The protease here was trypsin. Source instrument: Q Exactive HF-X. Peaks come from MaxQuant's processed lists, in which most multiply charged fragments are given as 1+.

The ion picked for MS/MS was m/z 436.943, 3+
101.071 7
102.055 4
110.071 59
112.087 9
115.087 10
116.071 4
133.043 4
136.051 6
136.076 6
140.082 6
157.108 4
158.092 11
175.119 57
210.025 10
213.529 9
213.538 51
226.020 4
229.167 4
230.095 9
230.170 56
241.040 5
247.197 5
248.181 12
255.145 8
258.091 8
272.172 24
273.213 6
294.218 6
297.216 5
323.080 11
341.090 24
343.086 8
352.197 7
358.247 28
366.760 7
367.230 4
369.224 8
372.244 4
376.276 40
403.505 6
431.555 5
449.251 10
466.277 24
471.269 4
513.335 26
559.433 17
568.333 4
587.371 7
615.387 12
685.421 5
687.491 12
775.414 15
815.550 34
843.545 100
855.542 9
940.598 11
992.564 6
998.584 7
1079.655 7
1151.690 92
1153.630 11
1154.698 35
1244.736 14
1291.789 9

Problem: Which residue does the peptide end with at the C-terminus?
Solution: R, that is, arginine.

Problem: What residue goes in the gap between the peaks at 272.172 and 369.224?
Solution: Gap of 97.052 observed, consistent with residue mass 97.053 for proline (P).

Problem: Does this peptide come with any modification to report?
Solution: Yes, the peptide carries a TMT 6/10/11-plex tag on the N-terminus and a TMT 6/10/11-plex tag on K1.

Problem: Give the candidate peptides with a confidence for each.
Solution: (tmt)-K(tmt)QQPPPR (firm)

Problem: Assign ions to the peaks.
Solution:
175.119: y1
272.172: y2
369.224: y3
466.277: y4
294.218: b1 2+
358.247: b2 2+
843.545: b3
940.598: b4
157.108: y1-H2O
158.092: y1-NH3
255.145: y2-NH3
352.197: y3-NH3
449.251: y4-NH3
559.433: a1
687.491: a2
815.550: a3
101.071: imm Q
112.087: imm R-NH3
230.170: intact tag

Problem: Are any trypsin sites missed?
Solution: The sequence shows 1: after K1.

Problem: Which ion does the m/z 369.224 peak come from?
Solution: Peak at m/z 369.224, assigned y3: the last 3 residues (PPR), charge 1+.

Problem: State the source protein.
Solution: Leucine-zipper-like transcriptional regulator 1 (LZTR1, Q8N653), residues 632 to 638.

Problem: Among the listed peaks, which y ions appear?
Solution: y1, y2, y3 and y4.